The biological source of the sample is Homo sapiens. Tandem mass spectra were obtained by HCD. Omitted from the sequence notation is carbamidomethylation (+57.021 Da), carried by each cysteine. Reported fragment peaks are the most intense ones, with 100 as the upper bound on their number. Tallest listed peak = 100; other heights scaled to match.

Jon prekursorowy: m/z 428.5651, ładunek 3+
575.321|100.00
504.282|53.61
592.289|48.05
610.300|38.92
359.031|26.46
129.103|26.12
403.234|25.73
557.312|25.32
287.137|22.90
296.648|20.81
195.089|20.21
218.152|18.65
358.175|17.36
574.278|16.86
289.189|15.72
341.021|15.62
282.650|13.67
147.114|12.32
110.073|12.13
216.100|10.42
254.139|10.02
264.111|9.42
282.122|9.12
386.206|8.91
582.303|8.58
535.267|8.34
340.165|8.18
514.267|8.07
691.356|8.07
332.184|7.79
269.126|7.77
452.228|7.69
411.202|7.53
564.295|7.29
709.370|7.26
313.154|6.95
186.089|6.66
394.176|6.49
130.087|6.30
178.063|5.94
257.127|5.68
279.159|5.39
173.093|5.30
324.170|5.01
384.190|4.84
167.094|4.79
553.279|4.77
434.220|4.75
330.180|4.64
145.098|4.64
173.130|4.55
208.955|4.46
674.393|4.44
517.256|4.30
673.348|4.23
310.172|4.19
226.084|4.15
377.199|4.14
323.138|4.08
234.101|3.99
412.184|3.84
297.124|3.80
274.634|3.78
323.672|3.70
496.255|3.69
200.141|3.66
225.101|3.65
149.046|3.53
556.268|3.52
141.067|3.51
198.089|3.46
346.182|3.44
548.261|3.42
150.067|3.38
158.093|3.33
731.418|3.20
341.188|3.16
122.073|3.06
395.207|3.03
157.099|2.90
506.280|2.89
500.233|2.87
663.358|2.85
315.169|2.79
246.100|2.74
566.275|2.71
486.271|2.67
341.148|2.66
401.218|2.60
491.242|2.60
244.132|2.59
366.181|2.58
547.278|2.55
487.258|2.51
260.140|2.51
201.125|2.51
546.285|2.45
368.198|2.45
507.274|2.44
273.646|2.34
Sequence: GHSLGTGVATNAAK
Estimated probability: 99%
Mods: none
Chemical formula: C53H90N18O19
Calculated monoisotopic mass: 1282.6630 Da
Error: +8.2 ppm
Matched intensity: 70%
Backbone bonds with an ion: 12 of 13
Fragment assignments:
110.073  imm(H)
129.103  y1-H2O
130.087  y1-NH3
145.098  y3(2+)
147.114  y1
157.099  internal-GV
158.093  internal-NA-CO
167.094  a2
173.093  internal-AT
186.089  internal-NA
195.089  b2
198.089  internal-TN-H2O
200.141  y2-H2O
201.125  y2-NH3
216.100  internal-TN
218.152  y2
225.101  internal-HS
244.132  y5-NH3(2+)
257.127  internal-NAA
264.111  b3-H2O
269.126  internal-ATN-H2O
279.159  y6-H2O(2+)
282.122  b3
287.137  internal-ATN
289.189  y3
296.648  b7-H2O(2+)
315.169  internal-GTGV
346.182  b8-H2O(2+)
358.175  internal-ATNA
377.199  b4-H2O
386.206  y4-NH3
395.207  b4
403.234  y4
434.220  b5-H2O
452.228  b5
486.271  y5-H2O
487.258  y5-NH3
504.282  y5
535.267  b6-H2O
553.279  b6
557.312  y6-H2O
575.321  y6
582.303  a7
592.289  b7-H2O
610.300  b7
674.393  y7
691.356  b8-H2O
709.370  b8
731.418  y8